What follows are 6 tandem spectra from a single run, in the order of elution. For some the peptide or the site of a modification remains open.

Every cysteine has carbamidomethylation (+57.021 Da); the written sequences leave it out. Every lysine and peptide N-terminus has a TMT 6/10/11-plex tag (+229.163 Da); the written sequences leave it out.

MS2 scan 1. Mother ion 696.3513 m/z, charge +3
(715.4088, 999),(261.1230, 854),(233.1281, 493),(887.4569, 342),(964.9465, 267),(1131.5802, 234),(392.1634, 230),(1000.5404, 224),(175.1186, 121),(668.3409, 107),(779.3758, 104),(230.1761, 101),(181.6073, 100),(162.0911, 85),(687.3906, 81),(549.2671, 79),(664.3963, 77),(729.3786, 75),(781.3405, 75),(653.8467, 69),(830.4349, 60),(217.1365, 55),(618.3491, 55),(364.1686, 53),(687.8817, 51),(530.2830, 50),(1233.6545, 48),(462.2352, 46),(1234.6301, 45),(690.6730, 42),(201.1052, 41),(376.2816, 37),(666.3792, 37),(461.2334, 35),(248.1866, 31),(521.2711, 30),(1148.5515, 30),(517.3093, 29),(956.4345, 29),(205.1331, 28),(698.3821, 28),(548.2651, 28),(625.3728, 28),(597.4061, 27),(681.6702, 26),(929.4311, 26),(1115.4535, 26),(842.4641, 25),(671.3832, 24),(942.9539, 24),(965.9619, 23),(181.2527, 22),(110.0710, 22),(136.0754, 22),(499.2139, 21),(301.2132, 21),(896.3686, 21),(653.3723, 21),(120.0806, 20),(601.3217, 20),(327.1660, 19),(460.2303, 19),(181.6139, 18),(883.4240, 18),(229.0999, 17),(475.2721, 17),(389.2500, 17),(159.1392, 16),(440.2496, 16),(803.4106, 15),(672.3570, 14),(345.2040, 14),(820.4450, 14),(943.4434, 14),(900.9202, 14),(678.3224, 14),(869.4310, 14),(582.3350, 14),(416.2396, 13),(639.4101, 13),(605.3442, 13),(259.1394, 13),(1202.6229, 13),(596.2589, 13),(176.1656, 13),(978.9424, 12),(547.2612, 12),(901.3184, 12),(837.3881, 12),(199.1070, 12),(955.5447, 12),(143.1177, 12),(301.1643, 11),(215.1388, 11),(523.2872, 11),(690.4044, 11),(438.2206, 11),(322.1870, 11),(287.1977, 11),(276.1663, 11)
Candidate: GQDAAGIITIDANNCFR + a sodium ion in place of a proton (+21.982 Da) (site open)
P(correct): 40%
Assigned peaks: 120.08 Imm-F; 175.12 y1; 322.19 y2; 530.28 b3; 596.26 y4; 601.32 b4; 672.36 b5; 690.67 p-17^3+; 729.38 b6; 779.38 y14^2+; 781.34 y6; 842.46 b7; 900.92 y16^2+; 901.32 y7-17; 955.54 b8; 1115.45 y9-17

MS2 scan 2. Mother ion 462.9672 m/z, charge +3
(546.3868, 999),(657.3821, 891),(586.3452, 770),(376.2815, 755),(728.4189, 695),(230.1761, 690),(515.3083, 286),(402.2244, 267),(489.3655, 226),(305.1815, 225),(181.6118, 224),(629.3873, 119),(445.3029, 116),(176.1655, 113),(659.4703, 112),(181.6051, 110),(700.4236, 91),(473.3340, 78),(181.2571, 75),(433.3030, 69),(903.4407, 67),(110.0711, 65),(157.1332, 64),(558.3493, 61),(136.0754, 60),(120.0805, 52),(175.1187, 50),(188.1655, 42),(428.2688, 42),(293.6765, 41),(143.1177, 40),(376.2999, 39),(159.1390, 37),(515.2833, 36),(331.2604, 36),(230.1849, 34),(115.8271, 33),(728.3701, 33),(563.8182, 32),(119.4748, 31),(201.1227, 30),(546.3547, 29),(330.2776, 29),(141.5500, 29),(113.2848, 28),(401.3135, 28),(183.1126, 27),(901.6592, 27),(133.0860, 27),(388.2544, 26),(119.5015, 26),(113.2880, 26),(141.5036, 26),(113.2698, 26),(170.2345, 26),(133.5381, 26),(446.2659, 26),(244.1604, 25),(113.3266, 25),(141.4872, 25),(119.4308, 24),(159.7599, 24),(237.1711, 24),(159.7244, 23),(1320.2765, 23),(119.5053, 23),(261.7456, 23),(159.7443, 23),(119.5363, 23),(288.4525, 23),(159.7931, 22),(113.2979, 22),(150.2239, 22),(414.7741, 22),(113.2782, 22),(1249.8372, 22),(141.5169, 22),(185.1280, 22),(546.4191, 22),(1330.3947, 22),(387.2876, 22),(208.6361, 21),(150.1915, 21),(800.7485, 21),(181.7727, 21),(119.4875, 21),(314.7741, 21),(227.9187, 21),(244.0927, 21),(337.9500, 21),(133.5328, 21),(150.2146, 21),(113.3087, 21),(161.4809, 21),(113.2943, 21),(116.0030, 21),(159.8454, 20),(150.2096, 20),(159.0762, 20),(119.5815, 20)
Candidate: GDIAAAIGLK
P(correct): 99%
Modifications: only the fixed ones
Mass error: +10.8 ppm
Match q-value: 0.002
From protein: Elongation factor G (fusA, P0A6N0)
Termini: one end was not made by the enzyme
Assigned peaks: 376.28 y1; 402.22 b2; 489.37 y2; 515.31 b3; 546.39 y3; 558.35 a4; 586.35 b4; 629.39 a5; 657.38 b5; 659.47 y4; 700.42 a6; 728.42 b6

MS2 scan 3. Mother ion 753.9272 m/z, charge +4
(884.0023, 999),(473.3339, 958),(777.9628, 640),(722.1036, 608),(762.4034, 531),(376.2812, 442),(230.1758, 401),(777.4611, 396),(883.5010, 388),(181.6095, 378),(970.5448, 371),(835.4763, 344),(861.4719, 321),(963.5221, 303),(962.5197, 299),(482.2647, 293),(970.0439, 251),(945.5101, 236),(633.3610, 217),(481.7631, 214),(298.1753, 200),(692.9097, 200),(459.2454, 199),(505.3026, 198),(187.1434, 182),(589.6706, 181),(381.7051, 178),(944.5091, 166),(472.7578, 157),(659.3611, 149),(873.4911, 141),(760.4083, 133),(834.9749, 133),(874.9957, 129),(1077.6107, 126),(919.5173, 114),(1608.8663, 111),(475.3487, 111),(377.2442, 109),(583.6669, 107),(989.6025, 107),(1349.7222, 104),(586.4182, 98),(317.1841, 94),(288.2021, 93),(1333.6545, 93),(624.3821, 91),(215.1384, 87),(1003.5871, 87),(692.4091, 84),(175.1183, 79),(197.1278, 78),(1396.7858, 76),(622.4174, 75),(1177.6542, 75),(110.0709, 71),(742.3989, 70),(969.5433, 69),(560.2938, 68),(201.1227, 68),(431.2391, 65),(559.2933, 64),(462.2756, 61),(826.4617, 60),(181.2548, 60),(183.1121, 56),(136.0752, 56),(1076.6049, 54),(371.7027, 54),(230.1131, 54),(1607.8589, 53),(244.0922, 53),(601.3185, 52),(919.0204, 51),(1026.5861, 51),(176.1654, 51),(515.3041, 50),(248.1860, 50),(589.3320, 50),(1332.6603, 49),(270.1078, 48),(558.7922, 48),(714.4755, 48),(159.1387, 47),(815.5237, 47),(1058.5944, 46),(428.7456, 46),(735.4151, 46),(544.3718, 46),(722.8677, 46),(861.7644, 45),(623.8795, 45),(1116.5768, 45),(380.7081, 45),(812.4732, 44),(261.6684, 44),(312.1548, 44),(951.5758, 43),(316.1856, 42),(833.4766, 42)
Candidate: FQQEVTITAPN[Deamidated]GLHTRPAAQFVK
P(correct): 98%
Modifications: deamidation on N11
Mass error: +6.6 ppm
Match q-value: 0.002
From protein: Phosphocarrier protein HPr (ptsH, P0AA06)
Assigned peaks: 110.07 Imm-H; 270.11 internal PN[Deamidated]G; 298.18 internal TIT-18; 316.19 internal TIT; 376.28 y1; 377.24 b1; 475.35 y2; 505.30 b2; 589.33 y14^3+; 622.42 y3; 623.88 y9^2+; 633.36 b3; 692.41 y10^2+; 762.40 b4; 777.46 y12^2+; 777.96 y12^2+ M+1; 826.46 y13-17^2+; 833.48 a5; 834.97 y13^2+; 861.47 b5; 875.00 y14-17^2+; 883.50 y14^2+; 919.02 y15^2+; 944.51 b6-18; 962.52 b6; 963.52 b6 M+1; 969.54 y16^2+; 989.60 y7; 1076.60 y18^2+

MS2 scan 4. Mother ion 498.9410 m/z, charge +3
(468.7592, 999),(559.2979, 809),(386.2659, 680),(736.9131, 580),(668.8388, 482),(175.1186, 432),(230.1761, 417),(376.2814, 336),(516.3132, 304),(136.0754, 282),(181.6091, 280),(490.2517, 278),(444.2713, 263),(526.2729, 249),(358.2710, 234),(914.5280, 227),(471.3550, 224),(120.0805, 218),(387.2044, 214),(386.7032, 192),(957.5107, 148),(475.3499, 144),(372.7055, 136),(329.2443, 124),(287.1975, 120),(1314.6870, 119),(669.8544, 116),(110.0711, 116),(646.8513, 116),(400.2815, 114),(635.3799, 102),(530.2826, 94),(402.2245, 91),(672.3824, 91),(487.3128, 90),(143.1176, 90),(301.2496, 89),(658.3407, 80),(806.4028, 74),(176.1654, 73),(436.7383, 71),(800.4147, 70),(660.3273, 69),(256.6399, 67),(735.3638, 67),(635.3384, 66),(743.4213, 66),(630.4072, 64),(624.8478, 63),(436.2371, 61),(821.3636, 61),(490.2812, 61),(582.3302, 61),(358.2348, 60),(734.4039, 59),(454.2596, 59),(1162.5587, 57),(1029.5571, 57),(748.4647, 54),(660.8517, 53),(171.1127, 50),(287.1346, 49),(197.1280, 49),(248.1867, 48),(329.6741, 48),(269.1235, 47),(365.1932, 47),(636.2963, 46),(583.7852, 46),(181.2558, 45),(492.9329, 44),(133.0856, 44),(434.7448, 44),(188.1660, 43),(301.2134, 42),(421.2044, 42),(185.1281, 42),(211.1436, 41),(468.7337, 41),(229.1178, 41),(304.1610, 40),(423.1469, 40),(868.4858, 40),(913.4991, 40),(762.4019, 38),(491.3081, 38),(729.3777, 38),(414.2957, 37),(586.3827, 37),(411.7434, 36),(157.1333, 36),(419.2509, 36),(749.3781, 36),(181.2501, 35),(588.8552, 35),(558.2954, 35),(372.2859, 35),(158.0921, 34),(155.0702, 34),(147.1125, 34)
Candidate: VDDLAVDLVER, carrying a sodium ion in place of a proton (+21.982 Da) at an undetermined site
P(correct): 90%
From protein: Formate acetyltransferase 1 (pflB, P09373)
Assigned peaks: 158.09 y1-17; 175.12 y1; 287.13 y2-17; 304.16 y2; 421.20 internal LAVD[Cation:Na]; 444.27 b2; 468.76 y8^2+; 492.93 p-18^3+; 516.31 y4; 526.27 y9^2+; 559.30 b3; 583.79 y10^2+; 636.30 y5-17; 672.38 b4; 735.36 y6-17; 743.42 b5; 806.40 y7-17

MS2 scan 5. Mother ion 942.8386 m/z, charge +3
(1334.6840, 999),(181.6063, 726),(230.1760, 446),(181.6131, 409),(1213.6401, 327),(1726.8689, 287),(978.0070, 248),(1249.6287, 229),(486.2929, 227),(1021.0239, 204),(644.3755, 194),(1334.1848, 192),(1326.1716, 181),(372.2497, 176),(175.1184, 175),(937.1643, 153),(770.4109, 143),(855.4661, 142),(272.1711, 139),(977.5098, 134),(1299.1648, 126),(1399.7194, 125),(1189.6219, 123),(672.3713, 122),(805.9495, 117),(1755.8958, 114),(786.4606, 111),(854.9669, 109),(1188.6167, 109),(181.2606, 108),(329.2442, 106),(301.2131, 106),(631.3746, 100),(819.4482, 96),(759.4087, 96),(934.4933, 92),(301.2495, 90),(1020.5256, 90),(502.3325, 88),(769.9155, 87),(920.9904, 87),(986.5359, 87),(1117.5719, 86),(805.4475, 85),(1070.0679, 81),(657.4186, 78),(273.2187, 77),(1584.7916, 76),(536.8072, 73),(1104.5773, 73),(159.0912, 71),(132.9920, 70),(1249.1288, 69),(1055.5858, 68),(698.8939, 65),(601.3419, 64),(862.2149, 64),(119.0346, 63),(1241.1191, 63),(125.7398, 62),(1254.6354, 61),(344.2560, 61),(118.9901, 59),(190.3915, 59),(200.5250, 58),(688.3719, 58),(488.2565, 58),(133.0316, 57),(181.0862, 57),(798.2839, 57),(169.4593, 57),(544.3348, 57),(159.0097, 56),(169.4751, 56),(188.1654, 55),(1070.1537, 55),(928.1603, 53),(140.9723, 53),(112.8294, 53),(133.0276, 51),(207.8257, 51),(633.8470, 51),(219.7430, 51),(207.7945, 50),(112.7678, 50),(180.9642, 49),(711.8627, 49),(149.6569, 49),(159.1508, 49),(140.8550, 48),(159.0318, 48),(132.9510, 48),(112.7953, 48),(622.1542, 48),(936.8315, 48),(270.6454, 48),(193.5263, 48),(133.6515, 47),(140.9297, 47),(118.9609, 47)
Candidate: VNTIEERPGGAAN[Deamidated]VAMNIASLGANAR
P(correct): 50%
Runners-up: VNTIEERPGGAANVAMN[Deamidated]IASLGANAR - 10%; VNTIEERPGGAANVAMNIASLGANAR selected as M+1 - 5%
Assigned peaks under the best match: 175.12 y1; 301.25 a1; 329.24 b1; 488.26 y5; 544.33 b3; 601.34 y6; 657.42 b4; 688.37 y7; 759.41 y8; 770.41 b13^2+; 786.46 b5; 855.47 b15^2+; 920.99 b16^2+; 936.83 p-18^3+; 937.16 p-17^3+; 978.01 b17^2+; 986.54 y10; 1021.02 y21^2+; 1070.07 b19^2+; 1104.58 b20-18^2+; 1117.57 y11; 1188.62 y12; 1189.62 b22-18^2+; 1241.12 y25-17^2+; 1249.63 y25^2+; 1584.79 y17-17; 1755.90 y19

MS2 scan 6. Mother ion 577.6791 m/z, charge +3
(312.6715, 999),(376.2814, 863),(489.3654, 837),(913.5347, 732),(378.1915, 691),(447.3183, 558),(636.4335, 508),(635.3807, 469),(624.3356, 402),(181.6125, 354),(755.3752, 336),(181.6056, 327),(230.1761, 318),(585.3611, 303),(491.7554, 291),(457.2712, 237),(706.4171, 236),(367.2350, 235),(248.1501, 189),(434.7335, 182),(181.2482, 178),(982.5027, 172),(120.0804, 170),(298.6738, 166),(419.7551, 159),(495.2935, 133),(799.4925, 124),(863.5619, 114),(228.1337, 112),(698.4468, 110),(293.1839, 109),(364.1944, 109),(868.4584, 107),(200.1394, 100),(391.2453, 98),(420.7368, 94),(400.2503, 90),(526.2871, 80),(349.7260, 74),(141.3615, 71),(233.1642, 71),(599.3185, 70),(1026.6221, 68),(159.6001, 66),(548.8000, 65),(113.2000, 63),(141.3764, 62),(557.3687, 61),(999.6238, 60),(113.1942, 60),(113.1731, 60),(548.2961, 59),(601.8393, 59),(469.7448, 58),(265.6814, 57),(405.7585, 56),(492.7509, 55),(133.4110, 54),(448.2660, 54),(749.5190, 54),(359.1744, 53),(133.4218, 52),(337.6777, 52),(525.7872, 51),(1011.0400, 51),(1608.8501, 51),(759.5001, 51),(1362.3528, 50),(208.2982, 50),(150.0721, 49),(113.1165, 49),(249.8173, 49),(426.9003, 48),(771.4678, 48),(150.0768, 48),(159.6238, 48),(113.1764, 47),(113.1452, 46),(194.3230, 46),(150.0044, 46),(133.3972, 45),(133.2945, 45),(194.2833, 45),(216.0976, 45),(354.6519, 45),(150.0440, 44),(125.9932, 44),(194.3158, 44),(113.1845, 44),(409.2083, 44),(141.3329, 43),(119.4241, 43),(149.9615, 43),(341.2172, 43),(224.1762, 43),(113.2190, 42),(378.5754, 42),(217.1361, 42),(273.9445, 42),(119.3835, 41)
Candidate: HQEMLNLFLK
P(correct): 99%
Modifications: only the fixed ones
Mass error: +11.5 ppm
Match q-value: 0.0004
From protein: Type II NADH:quinone oxidoreductase (ndh, P00393)
Termini: one end was not made by the enzyme
Assigned peaks: 120.08 Imm-F; 248.15 b2^2+; 312.67 b3^2+; 367.24 b1; 376.28 y1; 378.19 b4^2+; 434.73 b5^2+; 489.37 y2; 491.76 b6^2+; 495.29 b2; 548.30 b7^2+; 548.80 b7^2+ M+1; 624.34 b3; 636.43 y3; 749.52 y4; 755.38 b4; 863.56 y5; 868.46 b5; 982.50 b6

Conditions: Organism: Escherichia coli. Conditions of this sample: strain: DH5-alpha; material: cell lysate digest; medium: LB broth. The proteins had been digested by trypsin. Data were collected with HCD fragmentation on Orbitrap Fusion.